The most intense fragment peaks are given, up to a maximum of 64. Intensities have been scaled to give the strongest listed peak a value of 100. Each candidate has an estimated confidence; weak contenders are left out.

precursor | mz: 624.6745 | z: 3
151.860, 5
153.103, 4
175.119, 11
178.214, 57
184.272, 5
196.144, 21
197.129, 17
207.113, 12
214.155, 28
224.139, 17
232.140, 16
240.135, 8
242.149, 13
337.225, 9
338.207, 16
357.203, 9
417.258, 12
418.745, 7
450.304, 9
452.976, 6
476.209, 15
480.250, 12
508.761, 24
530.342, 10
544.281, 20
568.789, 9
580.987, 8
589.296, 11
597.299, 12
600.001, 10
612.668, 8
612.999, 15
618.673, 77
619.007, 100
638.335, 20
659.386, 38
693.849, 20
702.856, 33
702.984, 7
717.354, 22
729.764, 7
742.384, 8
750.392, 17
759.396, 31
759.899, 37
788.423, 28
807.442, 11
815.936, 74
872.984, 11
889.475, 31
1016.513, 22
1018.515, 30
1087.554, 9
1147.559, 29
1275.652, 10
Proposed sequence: QIILEKEETEELK[GG]R
Assignment confidence: 99%
Modified residues: a diglycine remnant of ubiquitin on K13 | Chemical formula: C80H138N22O29 | Precursor mass error: +0.9 ppm | Intensity explained: 64% | Cleavages seen: 12 of 13 | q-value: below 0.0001 | Source protein: X-ray repair cross-complementing protein 6 (XRCC6, P12956) | Protein positions: 326-339
Interpreted peaks: y1 at 175.119; y2 at 417.258; y3 at 530.342; y4 at 659.386; y5 at 788.423; y6 at 889.475; y7 at 1018.515; y8 at 1147.559; y9 at 1275.652; y9^2+ at 638.335; y10^2+ at 702.856; y11^2+ at 759.396; y12^2+ at 815.936; b2 at 242.149; y10-18^2+ at 693.849; y11-18^2+ at 750.392; b2-18 at 224.139; b3-18 at 337.225; b3-17 at 338.207; b4-18 at 450.304; b7-18^2+ at 418.745; a2 at 214.155; parent-18^3+ at 618.673; parent-17^3+ at 619.007; y11^2+ 13C at 759.899

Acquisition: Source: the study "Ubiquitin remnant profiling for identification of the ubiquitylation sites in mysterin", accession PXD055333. The specimen is from Homo sapiens. Sample details: strain: HEK293T; material: cells; extract: K-ε-GG ubiquitin remnant peptide enrichment. The peptides come from proteins digested with trypsin. Fragmentation: HCD; instrument: Orbitrap Fusion Lumos.